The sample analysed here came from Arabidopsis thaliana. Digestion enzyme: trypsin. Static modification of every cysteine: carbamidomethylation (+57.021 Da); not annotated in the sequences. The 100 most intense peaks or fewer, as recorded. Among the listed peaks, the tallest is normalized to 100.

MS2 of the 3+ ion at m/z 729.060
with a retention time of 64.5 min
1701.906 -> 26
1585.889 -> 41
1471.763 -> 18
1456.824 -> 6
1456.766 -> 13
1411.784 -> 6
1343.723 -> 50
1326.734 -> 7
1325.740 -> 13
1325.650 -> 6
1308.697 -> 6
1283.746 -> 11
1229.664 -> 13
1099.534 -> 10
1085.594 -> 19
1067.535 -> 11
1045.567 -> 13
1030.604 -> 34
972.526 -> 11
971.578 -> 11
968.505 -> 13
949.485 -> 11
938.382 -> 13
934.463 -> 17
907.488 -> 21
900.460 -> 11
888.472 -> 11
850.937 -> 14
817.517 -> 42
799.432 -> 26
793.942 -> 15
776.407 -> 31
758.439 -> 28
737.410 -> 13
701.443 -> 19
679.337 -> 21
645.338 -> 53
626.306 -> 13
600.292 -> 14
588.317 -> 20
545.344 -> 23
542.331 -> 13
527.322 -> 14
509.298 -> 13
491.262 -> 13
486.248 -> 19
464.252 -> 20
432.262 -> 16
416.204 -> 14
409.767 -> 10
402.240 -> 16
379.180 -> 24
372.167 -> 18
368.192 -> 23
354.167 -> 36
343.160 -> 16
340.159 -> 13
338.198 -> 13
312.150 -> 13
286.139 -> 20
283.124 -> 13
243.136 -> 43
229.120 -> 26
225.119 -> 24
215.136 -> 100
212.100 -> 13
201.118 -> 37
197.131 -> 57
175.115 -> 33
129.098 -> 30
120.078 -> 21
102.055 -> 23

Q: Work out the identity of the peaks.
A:
y_3 +KER: 432.262
y_4 +I: 545.344
y_5 +R: 701.443
y_8 +TID: 1030.604
y_11 +PTD: 1343.723
y_13 +IE: 1585.889
y_14^2 +D: 850.937
y_15^2 +I: 907.488
b_2 +EI: 243.136
b_5 +EID: 600.292
y_4-18: 527.322
y_6-17: 799.432
y_10-17: 1229.664
y_11-18: 1325.740
b_3-18: 354.167
a_1: 102.055
a_2: 215.136
y_11-18 13C: 1326.734

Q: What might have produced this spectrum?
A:
1. EIEIDIEPTDTIDRIKER 99%

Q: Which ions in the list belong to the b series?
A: b2 and b5.

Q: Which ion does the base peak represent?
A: That peak, m/z 215.136, is a_2: the first 2 residues (EI), charge 1+, minus CO.